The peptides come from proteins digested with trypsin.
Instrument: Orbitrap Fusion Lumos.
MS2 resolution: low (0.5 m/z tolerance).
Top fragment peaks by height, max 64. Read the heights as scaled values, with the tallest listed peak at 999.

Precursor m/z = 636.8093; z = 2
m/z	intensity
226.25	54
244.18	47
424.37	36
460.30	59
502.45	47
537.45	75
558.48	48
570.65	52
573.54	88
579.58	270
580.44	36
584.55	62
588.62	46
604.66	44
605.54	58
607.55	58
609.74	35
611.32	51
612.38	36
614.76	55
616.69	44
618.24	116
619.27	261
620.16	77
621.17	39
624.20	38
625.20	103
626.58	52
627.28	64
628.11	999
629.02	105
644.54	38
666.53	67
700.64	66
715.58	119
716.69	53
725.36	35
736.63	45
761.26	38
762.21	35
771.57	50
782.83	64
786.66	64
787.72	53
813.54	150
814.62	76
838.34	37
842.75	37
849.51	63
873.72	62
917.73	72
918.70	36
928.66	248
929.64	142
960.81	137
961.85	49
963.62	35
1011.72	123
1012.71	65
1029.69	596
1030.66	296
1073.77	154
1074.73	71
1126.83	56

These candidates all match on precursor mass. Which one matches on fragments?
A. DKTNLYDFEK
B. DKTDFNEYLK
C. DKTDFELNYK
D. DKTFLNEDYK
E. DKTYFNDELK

C, that is, DKTDFELNYK. Per candidate, the matched b and y ions number 6 for A, 9 for B, 14 for C, 8 for D and 6 for E.

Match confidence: 99%
Matched peaks: 226.25 (b2-H2O), 424.37 (y3), 460.30 (b4), 537.45 (y4), 579.58 (y9++), 607.55 (b5), 628.11 (parent-H2O++), 666.53 (y5), 813.54 (y6), 814.62 (y6 M+1), 849.51 (b7), 928.66 (y7), 929.64 (y7 M+1), 963.62 (b8), 1011.72 (y8-H2O), 1029.69 (y8), 1030.66 (y8 M+1)